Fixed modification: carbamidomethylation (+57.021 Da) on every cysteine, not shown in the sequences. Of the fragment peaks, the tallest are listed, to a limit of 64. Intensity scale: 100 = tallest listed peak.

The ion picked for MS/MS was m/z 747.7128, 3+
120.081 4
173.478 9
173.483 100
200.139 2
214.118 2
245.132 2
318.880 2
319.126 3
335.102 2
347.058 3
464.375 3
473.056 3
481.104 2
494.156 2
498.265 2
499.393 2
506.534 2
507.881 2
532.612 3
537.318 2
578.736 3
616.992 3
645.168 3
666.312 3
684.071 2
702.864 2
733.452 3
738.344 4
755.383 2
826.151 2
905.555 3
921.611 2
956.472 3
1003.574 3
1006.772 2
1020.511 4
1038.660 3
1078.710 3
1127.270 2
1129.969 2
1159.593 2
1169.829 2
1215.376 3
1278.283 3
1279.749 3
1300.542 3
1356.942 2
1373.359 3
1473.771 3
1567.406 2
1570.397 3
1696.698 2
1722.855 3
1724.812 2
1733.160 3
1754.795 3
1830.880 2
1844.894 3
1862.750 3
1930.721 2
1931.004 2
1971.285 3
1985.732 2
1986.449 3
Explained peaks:
120.081,Imm-F
666.312,y6
702.864,y13²⁺
738.344,b7
Matches:
  FSGEAFVVVGNLQQVEAAM(+15.99)TK, probability 0.60
Measured neutral mass: 2240.117 Da

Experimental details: Source species: Chlamydomonas reinhardtii. Peptides were generated by digestion with trypsin. Fragment spectra were generated by HCD and measured on Orbitrap Fusion.